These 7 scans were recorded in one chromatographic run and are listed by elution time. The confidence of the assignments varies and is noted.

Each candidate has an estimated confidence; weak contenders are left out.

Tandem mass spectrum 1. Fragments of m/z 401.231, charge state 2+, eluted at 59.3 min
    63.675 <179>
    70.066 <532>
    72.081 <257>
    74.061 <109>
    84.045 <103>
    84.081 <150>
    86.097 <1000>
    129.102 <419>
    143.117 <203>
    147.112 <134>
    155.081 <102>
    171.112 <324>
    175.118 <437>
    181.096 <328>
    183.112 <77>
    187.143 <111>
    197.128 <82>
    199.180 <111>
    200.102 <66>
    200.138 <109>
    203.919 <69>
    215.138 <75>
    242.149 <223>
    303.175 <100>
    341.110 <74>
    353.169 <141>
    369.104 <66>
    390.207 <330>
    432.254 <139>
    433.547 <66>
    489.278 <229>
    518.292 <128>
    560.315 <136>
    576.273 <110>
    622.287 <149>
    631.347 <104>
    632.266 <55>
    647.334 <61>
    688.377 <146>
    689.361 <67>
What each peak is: 147.112: y1 +K; 489.278: y4 +REG; 560.315: y5 +A; 631.347: y6 +A; 171.112: b1 +(+57.02)-I; 242.149: b2 +A; 129.102: y1-H2O; 143.117: a1; 84.045: E-H2O immonium; 84.081: K-NH3 immonium; 86.097: L/I immonium
Peptide: (+57.02)-IAAREGK - probable, 85% or none of these - unlikely, 15%

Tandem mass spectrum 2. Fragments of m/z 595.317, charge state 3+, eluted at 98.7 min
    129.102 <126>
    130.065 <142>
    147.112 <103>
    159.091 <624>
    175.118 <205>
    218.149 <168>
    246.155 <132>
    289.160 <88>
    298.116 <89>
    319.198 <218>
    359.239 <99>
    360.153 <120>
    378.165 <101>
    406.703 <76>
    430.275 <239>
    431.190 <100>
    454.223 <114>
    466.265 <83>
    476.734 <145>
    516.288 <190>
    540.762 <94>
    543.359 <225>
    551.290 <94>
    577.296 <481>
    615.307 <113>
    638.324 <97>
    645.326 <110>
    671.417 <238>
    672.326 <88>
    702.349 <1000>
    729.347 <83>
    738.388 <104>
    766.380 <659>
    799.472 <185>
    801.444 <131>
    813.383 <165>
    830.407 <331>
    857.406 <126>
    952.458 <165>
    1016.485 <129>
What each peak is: 175.118: y1 +R; 246.155: y2 +A; 359.239: y3 +I; 430.275: y4 +A; 543.359: y5 +L; 671.417: y6 +Q; 799.472: y7 +Q; 615.307: b6; 672.326: b7 +G; 729.347: b8 +G; 857.406: b9 +Q
Peptide: KGGD(+57.02)LSGGQQQQLAIAR - possible, 40% or K(+57.02)GGDLSGGQQQQLAIAR - unlikely, 15% or (+57.02)-KGGDLSGGQQQQLAIAR - unlikely, 10% or none of these - unlikely, 35%

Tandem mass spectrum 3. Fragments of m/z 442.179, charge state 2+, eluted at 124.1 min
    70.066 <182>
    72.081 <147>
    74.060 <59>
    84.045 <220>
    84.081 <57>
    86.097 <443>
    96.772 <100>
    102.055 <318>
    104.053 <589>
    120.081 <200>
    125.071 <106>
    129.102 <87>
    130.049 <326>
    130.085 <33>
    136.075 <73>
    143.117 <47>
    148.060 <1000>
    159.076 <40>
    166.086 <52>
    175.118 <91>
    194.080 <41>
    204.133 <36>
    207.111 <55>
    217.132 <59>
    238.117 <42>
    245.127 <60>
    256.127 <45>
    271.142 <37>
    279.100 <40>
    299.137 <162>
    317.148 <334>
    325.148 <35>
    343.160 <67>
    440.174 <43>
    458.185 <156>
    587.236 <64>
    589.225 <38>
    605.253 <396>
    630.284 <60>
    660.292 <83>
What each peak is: 148.060: y1 +E; 279.100: y2 +M; 245.127: b2 +FP; 605.253: b6; 130.049: y1-H2O; 587.236: b6-H2O; 217.132: a2; 159.076: int. SA; 238.117: int. PSA-H2O; 256.127: int. PSA; 343.160: int. PSAS; 458.185: int. PSASD; 589.225: int. PSASDM; 70.066: P immonium; 84.045: E-H2O immonium; 102.055: E immonium; 104.053: M immonium; 120.081: F immonium
Peptide: FPSASDME - unlikely, 30% or none of these - likely, 70%

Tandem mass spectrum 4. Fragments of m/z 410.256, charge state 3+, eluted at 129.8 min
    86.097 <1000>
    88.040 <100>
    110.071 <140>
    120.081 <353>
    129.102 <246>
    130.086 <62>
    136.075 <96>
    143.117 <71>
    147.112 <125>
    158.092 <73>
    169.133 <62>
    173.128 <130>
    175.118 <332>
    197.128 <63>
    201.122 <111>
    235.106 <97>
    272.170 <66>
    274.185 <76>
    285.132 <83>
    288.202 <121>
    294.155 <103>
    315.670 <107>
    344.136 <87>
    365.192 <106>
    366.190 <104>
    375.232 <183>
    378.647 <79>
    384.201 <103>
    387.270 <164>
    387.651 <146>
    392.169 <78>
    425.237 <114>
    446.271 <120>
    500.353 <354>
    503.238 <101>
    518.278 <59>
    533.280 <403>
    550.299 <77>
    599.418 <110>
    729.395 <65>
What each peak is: 175.118: y1 +R; 274.185: y2 +V; 387.270: y3 +L; 500.353: y4 +L; 599.418: y5 +V; 294.155: b2 +(+57.02)-VH; 365.192: b3 +A; 533.280: b5 +PA; 315.670: b6(2+) +P; 729.395: b7 +V; 158.092: y1-NH3; 129.102: a1; 169.133: int. PV-CO; 197.128: int. PV; 86.097: L/I immonium; 110.071: H immonium
Peptide: (+57.02)-VHAPAPVLLVR - unlikely, 35% or VH(+57.02)APAPVLLVR - unlikely, 35% or none of these - unlikely, 30%

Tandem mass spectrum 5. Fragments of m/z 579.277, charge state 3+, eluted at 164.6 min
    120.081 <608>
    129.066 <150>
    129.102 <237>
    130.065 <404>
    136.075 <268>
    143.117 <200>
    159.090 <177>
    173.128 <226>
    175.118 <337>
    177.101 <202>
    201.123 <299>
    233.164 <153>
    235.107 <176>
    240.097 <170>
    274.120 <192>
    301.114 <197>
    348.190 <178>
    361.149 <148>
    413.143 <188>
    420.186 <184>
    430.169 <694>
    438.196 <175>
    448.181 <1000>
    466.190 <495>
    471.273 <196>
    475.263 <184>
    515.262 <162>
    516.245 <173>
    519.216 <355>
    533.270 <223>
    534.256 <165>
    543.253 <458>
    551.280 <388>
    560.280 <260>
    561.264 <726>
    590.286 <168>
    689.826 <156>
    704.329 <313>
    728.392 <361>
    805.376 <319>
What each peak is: none
Peptide: none found

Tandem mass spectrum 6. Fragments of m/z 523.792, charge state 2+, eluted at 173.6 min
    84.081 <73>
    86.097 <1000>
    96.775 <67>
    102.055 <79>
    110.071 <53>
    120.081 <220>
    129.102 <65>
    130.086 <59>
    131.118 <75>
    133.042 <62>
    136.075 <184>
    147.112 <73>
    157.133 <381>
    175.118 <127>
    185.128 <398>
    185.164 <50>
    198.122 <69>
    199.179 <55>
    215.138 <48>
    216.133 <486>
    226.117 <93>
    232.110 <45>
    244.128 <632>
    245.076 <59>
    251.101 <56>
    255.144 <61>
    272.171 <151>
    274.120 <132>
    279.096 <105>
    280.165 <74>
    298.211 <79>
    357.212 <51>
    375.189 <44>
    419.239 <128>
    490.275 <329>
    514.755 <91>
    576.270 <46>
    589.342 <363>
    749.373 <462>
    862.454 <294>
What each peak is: 175.118: y1 +R; 272.171: y2 +P; 419.239: y3 +F; 490.275: y4 +A; 589.342: y5 +V; 749.373: y6 +C(+57.02); 375.189: y6(2+); 862.454: y7 +L; 185.128: b2 +AL; 298.211: b3 +L; 255.144: y2-NH3; 157.133: a2; 274.120: int. LC(+57.02); 86.097: L/I immonium; 120.081: F immonium; 133.042: C(cam) immonium
Peptide: ALLC(+57.02)VAFPR - confident, 99%

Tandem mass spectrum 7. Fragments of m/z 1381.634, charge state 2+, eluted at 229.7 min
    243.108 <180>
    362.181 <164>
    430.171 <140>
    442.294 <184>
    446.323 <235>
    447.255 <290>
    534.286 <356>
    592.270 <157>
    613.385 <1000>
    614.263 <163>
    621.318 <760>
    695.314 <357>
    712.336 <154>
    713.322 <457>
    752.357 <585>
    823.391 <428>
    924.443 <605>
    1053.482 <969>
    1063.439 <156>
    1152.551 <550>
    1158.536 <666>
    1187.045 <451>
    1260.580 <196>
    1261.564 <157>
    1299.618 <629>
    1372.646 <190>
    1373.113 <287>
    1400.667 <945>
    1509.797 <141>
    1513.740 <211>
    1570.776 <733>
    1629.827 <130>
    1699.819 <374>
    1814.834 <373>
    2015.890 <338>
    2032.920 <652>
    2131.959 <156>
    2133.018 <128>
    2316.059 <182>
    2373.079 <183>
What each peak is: 447.255: y5; 534.286: y6 +S; 621.318: y7 +S; 752.357: y8 +M; 823.391: y9 +A; 924.443: y10 +T; 1053.482: y11 +E; 1152.551: y12 +V; 1299.618: y13 +F; 1400.667: y14 +T; 1513.740: y15 +L; 1570.776: y16 +G; 1699.819: y17 +E; 1814.834: y18 +D; 2032.920: y19 +W(+31.99); 2131.959: y20 +V; 2316.059: y22 +PS; 1158.536: y22(2+); 1187.045: y23(2+) +G; 1260.580: y24(2+) +F; 243.108: b3 +AGN; 1063.439: b10; 2015.890: y19-NH3; 430.171: b5-NH3; 712.336: b8-H2O; 713.322: b8-NH3; 1373.113: prec-NH3(2+)
Peptide: AGNFGPSVW(+31.99)DEGLTFVETAMSSGGSVK - probable, 90%

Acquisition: Experimental condition: organism: Synechococcus; treatment: cyanophage infection. Protease used: trypsin. Spectra from Q Exactive, fragmentation method HCD.